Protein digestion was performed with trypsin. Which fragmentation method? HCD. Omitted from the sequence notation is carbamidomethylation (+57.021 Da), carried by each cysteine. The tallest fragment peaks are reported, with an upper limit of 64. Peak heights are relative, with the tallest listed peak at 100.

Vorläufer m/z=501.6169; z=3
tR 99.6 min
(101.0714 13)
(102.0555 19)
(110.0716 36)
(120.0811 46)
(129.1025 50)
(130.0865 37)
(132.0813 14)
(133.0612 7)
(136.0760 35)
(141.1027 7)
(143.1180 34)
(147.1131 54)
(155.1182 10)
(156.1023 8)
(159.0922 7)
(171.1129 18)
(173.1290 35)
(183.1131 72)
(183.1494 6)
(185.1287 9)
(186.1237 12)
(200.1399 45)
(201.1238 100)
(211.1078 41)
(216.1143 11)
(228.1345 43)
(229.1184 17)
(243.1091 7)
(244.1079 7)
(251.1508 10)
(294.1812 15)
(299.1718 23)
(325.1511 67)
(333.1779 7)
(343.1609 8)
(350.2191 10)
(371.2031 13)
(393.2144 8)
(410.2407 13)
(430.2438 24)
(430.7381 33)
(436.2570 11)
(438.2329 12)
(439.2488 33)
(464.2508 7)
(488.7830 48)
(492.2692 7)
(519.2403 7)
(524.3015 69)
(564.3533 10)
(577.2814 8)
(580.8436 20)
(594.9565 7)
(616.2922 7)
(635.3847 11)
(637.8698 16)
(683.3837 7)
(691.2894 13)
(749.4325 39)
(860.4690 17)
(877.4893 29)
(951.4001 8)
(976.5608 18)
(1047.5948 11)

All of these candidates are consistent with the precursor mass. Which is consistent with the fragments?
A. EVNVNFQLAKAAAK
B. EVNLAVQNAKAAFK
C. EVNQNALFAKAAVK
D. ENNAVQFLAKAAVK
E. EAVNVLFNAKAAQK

B, that is, EVNLAVQNAKAAFK.

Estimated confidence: 99%
Fragment assignments:
- Imm-Q, 101.0714
- a1, 102.0555
- Imm-F, 120.0811
- y1-H2O, 129.1025
- y1-NH3, 130.0865
- internal-AV-CO, 143.1180
- y1, 147.1131
- internal-AV, 171.1129
- y3++, 183.1131
- internal-LA, 185.1287
- internal-AK, 200.1399
- a2, 201.1238
- b2-H2O, 211.1078
- internal-NL, 228.1345
- b2, 229.1184
- internal-QN, 243.1091
- y2, 294.1812
- internal-NLA, 299.1718
- b3-H2O, 325.1511
- b3, 343.1609
- y8-NH3++, 430.7381
- y4, 436.2570
- b4-H2O, 438.2329
- y8++, 439.2488
- y9++, 488.7830
- y10++, 524.3015
- y5, 564.3533
- y11++, 580.8436
- y6, 635.3847
- y12++, 637.8698
- y7, 749.4325
- y8-NH3, 860.4690
- y8, 877.4893
- y9, 976.5608
- y10, 1047.5948
Further peaks fit a co-eluting peptide: SLLHVPYGDGEGEK [z=3] - y3 333.1779, y5 519.2403, y7 691.2894, y9 951.4001